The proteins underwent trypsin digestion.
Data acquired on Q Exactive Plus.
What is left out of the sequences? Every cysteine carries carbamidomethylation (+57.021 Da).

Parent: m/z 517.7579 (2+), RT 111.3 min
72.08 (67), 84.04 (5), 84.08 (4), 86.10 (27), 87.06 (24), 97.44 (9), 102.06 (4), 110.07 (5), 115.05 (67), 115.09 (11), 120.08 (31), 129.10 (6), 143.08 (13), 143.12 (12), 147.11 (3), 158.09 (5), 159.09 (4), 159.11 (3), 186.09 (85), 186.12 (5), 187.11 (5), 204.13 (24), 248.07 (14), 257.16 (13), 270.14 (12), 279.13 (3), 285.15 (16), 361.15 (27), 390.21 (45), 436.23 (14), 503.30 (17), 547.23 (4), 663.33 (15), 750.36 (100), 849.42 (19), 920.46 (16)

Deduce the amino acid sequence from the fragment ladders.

The precursor, m/z 517.7579 with charge state 2+, has neutral mass 1033.501 Da.

In the y series, reading runs from the C-terminus and begins at water plus a proton (19.018):
y1 147.11: +128.09 = K
y2 204.13: +57.02 = G
y3 390.21: +186.08 = W
y4 503.30: +113.09 = L/I
y5 663.33: +160.03 = C(+57.02)
y6 750.36: +87.03 = S
y7 849.42: +99.06 = V
y8 920.46: +71.04 = A
Between the last y ion and the whole peptide (MH+): 114.05 = a gap consistent with N, or G + G

b series, read from the N-terminus, starting from a proton (1.007):
b? 115.05: +114.04 = a gap consistent with N, or G + G
b? 186.09: +71.04 = A
b? 285.15: +99.06 = V

The steps fix {114.04}AVSCLWGK, where a mass stands for residues that they leave open. Leu and Ile weigh the same, so both are written L.

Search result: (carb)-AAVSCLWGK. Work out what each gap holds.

(carb)-A weighs 114.043, for the gap of 114.04.
Peptide mass: 1033.502 Da (calculated).

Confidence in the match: very likely
Peak identities: 750.36 -> y6, 186.09 -> b2, 72.08 -> imm. V, 115.05 -> b1, 390.21 -> y3, 361.15 -> int(SCL), 86.10 -> imm. L/I, 87.06 -> a1, 204.13 -> y2, 849.42 -> y7, 503.30 -> y4, 285.15 -> b3, 920.46 -> y8, 663.33 -> y5, 248.07 -> int(SC), 257.16 -> a3, 129.10 -> y1-H2O, 187.11 -> y2-NH3, 186.12 -> y2-H2O, 158.09 -> a2, 84.08 -> imm. K-NH3, 547.23 -> int(SCLW), 159.09 -> imm. W, 147.11 -> y1